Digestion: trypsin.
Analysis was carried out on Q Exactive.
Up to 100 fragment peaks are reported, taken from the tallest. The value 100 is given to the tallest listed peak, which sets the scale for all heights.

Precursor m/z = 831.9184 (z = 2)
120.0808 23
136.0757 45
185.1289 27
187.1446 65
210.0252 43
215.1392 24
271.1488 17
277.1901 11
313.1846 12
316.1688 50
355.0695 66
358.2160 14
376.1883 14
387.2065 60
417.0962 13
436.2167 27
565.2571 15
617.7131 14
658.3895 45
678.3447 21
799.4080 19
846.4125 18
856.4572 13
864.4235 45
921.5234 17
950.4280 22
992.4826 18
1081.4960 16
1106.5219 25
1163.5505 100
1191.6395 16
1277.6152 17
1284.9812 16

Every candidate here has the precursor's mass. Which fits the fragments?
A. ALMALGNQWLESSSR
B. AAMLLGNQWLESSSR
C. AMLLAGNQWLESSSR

A. b and y ions that find a matching peak: 11 for A, 9 for B and 9 for C.

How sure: firm, 99%
Labelled peaks: y4 436.2167, y5 +E 565.2571, y6 +L 678.3447, y7 +W 864.4235, y8 +Q 992.4826, y9 +N 1106.5219, y10 +G 1163.5505, b2 +AL 185.1289, b3 +M 316.1688, b4 +A 387.2065, b8 799.4080, y7-H2O 846.4125